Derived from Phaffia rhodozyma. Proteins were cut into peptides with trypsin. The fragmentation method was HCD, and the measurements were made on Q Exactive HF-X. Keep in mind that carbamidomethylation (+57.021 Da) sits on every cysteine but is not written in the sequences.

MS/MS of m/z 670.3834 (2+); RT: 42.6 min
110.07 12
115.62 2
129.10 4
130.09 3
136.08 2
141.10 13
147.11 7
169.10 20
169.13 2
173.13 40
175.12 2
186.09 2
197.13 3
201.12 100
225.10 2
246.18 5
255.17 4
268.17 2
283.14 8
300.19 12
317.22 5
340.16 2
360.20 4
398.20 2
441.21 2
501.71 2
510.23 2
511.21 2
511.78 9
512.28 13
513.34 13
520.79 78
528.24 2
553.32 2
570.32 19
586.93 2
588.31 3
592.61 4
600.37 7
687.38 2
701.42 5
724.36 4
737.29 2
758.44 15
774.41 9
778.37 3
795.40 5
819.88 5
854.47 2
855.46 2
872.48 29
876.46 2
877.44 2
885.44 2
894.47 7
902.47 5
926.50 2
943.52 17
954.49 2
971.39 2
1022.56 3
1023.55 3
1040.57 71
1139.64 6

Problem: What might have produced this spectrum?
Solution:
1. TVVPANGTSPVAVK	confident, 99%

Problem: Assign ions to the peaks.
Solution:
129.10,y1-H2O+
130.09,y1-NH3+
141.10,int(PA-CO)
147.11,y1+
169.10,int(PA)
169.13,int(VP-CO)
173.13,a2+
186.09,int(AN)
197.13,int(VP)
201.12,b2+
246.18,y2+
268.17,int(VPA)
283.14,int(PAN)
300.19,b3+
317.22,y3+
340.16,int(PANG)
441.21,int(PANGT)
511.78,y11-H2O++
512.28,y11-NH3++
513.34,y5+
520.79,y11++
528.24,int(PANGTS)
570.32,y12++
600.37,y6+
701.42,y7+
758.44,y8+
854.47,y9-H2O+
855.46,y9-NH3+
872.48,y9+
926.50,y10-NH3+
943.52,y10+
1022.56,y11-H2O+
1023.55,b11+
1040.57,y11+
1139.64,y12+

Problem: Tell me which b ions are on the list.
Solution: b2, b3 and b11.

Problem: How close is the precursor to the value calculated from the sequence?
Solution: The deviation from the calculated m/z of 670.3826 is +1.1 ppm.